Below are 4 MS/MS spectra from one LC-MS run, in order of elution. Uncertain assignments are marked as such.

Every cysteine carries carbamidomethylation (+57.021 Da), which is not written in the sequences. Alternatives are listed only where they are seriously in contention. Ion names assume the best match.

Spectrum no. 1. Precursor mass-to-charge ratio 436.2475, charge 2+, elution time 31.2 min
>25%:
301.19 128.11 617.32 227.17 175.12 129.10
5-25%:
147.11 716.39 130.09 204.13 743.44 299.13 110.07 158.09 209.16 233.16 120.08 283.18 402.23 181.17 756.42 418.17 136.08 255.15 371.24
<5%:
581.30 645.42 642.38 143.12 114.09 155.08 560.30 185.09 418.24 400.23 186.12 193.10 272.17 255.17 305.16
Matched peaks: 301.19 y3, 128.11 a1, 617.32 y7, 227.17 a2, 129.10 y1-H2O, 147.11 y1, 716.39 y8, 130.09 y1-NH3, 204.13 y2, 283.18 y3-H2O, 402.23 y4, 155.08 int(PG), 560.30 y6, 186.12 y2-H2O, 255.17 b2
Plausible peptides: {"(ac)-LVGGTTPGK": 0.99}

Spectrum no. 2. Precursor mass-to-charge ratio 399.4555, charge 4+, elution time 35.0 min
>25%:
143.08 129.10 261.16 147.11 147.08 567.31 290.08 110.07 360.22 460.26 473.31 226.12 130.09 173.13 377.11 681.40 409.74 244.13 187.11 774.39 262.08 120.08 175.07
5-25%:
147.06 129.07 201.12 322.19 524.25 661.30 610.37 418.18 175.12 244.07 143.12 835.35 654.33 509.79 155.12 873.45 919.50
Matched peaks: 129.10 a1, 261.16 y2, 147.11 y1, 147.08 int(SS-CO), 567.31 y10(2+), 110.07 imm. H, 360.22 y3, 460.26 y8(2+), 473.31 y4, 226.12 b2-H2O, 130.09 y1-NH3, 173.13 int(VT-CO), 681.40 y6, 409.74 y7(2+), 244.13 b2, 175.07 int(SS), 201.12 int(VT), 322.19 int(AHL), 610.37 y5, 509.79 y9(2+)
Plausible peptides: {"(carb)-LSSMDVTHAHLVNK": 0.99}

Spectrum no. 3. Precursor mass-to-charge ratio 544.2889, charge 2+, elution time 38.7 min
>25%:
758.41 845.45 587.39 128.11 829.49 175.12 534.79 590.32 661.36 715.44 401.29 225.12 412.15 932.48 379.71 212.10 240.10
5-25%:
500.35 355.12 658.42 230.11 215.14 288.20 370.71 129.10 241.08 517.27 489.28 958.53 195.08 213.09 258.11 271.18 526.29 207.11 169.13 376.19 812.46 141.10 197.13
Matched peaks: 587.39 y5, 829.49 y8, 175.12 y1, 534.79 p-H2O(2+), 715.44 y7, 401.29 y3, 412.15 b4-NH3, 240.10 b2-H2O, 500.35 y4, 355.12 b3-NH3, 658.42 y6, 230.11 a2, 288.20 y2, 241.08 b2-NH3, 958.53 y9, 258.11 b2, 271.18 y2-NH3, 812.46 y8-NH3
Plausible peptides: {"QENGASVILR as its M+1 isotope": 0.55, "Q(deam)ENGASVILR": 0.25, "QEN(deam)GASVILR": 0.05}

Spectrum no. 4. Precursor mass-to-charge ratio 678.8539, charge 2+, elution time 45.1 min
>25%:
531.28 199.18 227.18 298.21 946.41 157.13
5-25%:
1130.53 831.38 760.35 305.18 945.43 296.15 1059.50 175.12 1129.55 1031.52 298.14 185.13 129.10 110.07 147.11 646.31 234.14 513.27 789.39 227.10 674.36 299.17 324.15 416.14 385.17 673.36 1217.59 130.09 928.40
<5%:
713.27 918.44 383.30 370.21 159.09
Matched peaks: 531.28 y5, 199.18 a2, 227.18 b2, 298.21 b3, 946.41 y9, 157.13 int(IA-CO), 1130.53 y11, 831.38 y8, 760.35 y7, 305.18 y3, 1059.50 y10, 298.14 int(PEA), 185.13 int(IA), 129.10 y1-H2O, 147.11 y1, 646.31 y6, 234.14 y2, 513.27 y5-H2O, 227.10 int(PE), 416.14 int(N(deam)AND), 385.17 int(PEAS), 130.09 y1-NH3, 928.40 y9-H2O
Plausible peptides: {"LIAIN(deam)ANDPEASK": 0.99}

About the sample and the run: Sample from Homo sapiens. Recorded for this sample: clinical group: histologically normal; time: adult; material: kidney; extract: SDS-PAGE gel protein fractionation; method: gel fractionation, LTQ Orbitrap Elite; fraction: 25. Proteins were proteolysed with trypsin. Fragmentation mode: HCD.